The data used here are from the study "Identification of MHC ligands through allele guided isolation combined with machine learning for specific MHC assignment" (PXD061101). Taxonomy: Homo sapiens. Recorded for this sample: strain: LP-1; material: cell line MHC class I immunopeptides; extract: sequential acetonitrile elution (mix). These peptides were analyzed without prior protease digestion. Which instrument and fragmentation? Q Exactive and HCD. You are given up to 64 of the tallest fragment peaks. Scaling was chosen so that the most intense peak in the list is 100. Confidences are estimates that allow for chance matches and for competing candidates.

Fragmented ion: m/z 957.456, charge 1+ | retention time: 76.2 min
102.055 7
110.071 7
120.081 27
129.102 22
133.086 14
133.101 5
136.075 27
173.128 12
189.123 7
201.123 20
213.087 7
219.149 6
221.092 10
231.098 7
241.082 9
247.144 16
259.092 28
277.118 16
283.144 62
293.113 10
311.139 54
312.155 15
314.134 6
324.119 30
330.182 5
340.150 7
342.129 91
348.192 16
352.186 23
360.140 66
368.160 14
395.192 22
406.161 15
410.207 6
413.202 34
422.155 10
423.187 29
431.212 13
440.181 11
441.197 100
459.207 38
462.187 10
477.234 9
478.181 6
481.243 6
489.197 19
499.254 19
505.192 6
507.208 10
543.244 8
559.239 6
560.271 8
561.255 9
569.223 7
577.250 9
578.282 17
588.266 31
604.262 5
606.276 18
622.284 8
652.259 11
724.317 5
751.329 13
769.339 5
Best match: EETVFYGL
Confidence in the match: 0.99
Matched intensity: 43%
Backbone bonds with an ion: 5 of 7
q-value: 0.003
Protein match: Nicotinamide phosphoribosyltransferase (NAMPT, P43490)
Protein's organism: Homo sapiens
Fragment annotation:
| m/z | ion |
|---|---|
| 102.055 | a1 |
| 120.081 | imm F |
| 136.075 | imm Y |
| 189.123 | y2 |
| 231.098 | a2 |
| 259.092 | b2 |
| 330.182 | TVF-H2O internal |
| 348.192 | TVF internal |
| 352.186 | y3 |
| 360.140 | b3 |
| 368.160 | FYG internal |
| 410.207 | VFY internal |
| 431.212 | a4 |
| 441.197 | b4-H2O |
| 459.207 | b4 |
| 477.234 | ETVF internal |
| 481.243 | y4-H2O |
| 499.254 | y4 |
| 578.282 | a5 |
| 588.266 | b5-H2O |
| 606.276 | b5 |
| 751.329 | b6-H2O |
| 769.339 | b6 |